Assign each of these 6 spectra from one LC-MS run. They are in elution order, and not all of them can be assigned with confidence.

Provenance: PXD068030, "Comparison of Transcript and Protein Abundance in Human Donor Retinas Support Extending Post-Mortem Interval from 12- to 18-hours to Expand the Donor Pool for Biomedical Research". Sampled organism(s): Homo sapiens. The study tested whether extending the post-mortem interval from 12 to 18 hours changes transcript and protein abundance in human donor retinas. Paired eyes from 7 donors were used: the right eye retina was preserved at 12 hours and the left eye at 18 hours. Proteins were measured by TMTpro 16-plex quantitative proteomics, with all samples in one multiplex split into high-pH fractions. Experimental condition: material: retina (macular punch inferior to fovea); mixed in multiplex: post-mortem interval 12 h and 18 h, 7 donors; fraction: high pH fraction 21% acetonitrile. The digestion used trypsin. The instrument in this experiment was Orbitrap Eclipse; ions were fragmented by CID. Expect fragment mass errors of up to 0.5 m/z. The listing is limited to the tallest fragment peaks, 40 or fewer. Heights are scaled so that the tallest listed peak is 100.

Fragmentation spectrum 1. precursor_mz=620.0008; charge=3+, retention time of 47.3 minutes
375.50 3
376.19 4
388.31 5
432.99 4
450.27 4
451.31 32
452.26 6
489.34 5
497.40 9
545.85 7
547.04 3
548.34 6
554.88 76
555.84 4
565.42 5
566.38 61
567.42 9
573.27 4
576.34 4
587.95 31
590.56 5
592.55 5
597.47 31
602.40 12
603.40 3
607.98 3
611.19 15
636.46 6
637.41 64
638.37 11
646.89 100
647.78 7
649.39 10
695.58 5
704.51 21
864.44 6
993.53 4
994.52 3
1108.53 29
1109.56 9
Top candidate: (tmtpro)-ALC(cam)SQEDIADK(tmtpro)
Confidence: 0.99
Modifications: a TMTpro tag on the N-terminus, carbamidomethylation on C3 and a TMTpro tag on K11; Protein's organism: Homo sapiens
Labelled peaks:
  376.19 b1
  451.31 y1
  452.26 y1 isotope
  489.34 b2
  497.40 b6++
  545.85 b7-H2O++
  548.34 y2-H2O
  554.88 b7++
  566.38 y2
  567.42 y2 isotope
  602.40 b8-H2O++
  611.19 b8++
  637.41 y3
  638.37 y3 isotope
  646.89 b9++
  649.39 b3
  704.51 b10++
  864.44 b5
  993.53 b6
  1108.53 b7
  1109.56 b7 isotope

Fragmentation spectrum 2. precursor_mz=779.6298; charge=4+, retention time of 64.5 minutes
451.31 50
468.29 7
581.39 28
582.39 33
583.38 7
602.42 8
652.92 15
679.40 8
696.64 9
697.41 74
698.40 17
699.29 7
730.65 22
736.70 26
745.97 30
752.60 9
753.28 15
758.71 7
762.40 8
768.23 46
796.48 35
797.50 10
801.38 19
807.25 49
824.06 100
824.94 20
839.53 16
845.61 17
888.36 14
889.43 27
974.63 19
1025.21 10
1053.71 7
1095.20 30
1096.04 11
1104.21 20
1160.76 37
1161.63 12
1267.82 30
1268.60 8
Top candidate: (tmtpro)-HTQENC(cam)ETWGVN(deam)GETGTLVDMK(tmtpro)
Confidence: 0.95
Modifications: a TMTpro tag on the N-terminus, carbamidomethylation on C6, deamidation on N12 and a TMTpro tag on K22; Protein's organism: Homo sapiens
Labelled peaks:
  451.31 y1
  582.39 y2
  583.38 y2 isotope
  602.42 b7++
  652.92 b8++
  679.40 y3-H2O
  697.41 y3
  698.40 y3 isotope
  745.97 b9++
  796.48 y4
  797.50 y4 isotope
  824.06 b11++
  974.63 b14++
  1025.21 b15++
  1053.71 b16++
  1095.20 b17-H2O++
  1104.21 b17++
  1160.76 b18++
  1267.82 b20++

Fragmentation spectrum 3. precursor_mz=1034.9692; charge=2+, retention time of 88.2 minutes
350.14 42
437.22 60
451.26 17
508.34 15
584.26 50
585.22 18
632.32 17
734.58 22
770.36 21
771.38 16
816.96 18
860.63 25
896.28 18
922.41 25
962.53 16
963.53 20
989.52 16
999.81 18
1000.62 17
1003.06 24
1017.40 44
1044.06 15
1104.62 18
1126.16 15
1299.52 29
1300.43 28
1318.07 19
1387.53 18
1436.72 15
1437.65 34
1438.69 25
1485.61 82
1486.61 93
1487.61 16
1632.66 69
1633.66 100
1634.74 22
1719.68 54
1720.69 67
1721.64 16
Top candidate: (tmtpro)-FDSNEEDSASVFSPSF
Confidence: 0.80
Labelled peaks:
  350.14 y3
  437.22 y4
  584.26 y5
  585.22 y5 isotope
  770.36 y7
  1299.52 b9
  1300.43 b9 isotope
  1485.61 b11
  1486.61 b11 isotope
  1632.66 b12
  1719.68 b13
  1720.69 b13 isotope

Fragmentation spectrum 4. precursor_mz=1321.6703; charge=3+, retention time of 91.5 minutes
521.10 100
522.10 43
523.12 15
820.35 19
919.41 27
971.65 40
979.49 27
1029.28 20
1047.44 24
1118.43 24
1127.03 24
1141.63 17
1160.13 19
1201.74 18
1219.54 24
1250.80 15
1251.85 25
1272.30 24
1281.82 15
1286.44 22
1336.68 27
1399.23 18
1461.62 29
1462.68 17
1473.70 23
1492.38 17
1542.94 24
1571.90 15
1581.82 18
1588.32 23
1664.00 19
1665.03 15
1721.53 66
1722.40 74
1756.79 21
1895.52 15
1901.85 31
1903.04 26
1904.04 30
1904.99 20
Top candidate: (tmtpro)-EEQEVQATLESEEVDLNAGLHGNWTLENAK(tmtpro) selected as M+1
Confidence: 0.99
Modifications: a TMTpro tag on the N-terminus and a TMTpro tag on K30; Protein's organism: Homo sapiens
Labelled peaks:
  820.35 b4
  919.41 b5
  971.65 y15++
  979.49 y6
  1029.28 y16++
  1047.44 b6
  1118.43 b7
  1160.13 b18++
  1219.54 b8
  1336.68 y9
  1399.23 b23++
  1461.62 b10
  1462.68 b10 isotope
  1473.70 y10
  1492.38 b24++
  1542.94 b25++
  1571.90 y26++
  1664.00 b27++
  1756.79 b29++

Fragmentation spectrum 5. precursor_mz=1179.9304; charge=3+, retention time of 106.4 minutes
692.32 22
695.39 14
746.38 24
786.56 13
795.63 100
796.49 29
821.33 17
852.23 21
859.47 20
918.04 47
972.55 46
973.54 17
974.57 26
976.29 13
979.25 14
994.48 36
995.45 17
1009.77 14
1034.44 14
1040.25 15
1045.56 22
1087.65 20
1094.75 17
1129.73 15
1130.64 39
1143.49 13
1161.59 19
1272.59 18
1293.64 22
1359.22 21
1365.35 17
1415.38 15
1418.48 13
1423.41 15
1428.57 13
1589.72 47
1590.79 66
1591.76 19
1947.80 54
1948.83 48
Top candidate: (tmtpro)-QVDVLIDTC(cam)QGDDALPNGLDVTFEVTELR selected as M+1
Confidence: 0.75
Competing matches: (tmtpro)-QVDVLIDTC(cam)QGDDALPN(deam)GLDVTFEVTELR - 0.15
The 1 Da shift has two readings: isotope or deamidation.
Protein's organism: Homo sapiens
Labelled peaks under the best match:
  746.38 y6 or b4
  786.56 y14-H2O++
  795.63 y14++
  852.23 y15++
  859.47 b5
  918.04 b14++
  972.55 b6
  973.54 b6 isotope
  974.57 b15++
  994.48 y8
  995.45 y8 isotope
  1087.65 b7
  1272.59 b21++
  1589.72 y14
  1947.80 b15
  1948.83 b15 isotope

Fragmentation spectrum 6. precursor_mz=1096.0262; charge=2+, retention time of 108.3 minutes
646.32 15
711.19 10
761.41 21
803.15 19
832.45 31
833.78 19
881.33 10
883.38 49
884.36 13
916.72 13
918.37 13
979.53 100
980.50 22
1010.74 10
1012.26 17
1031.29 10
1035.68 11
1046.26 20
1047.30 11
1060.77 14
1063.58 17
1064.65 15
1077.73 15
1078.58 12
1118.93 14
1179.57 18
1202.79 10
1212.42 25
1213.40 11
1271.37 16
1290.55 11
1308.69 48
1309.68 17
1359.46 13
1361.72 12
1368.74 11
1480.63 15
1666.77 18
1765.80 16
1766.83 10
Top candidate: (tmtpro)-EVIDAFISEN(deam)GWVEDY
Confidence: 0.80
Labelled peaks:
  646.32 b3
  711.19 y5
  761.41 b4
  832.45 b5
  883.38 y7
  884.36 y7 isotope
  979.53 b6
  980.50 b6 isotope
  1012.26 y8
  1179.57 b8
  1212.42 y10
  1213.40 y10 isotope
  1290.55 b9-H2O
  1308.69 b9
  1309.68 b9 isotope
  1359.46 y11
  1480.63 b11
  1666.77 b12
  1765.80 b13
  1766.83 b13 isotope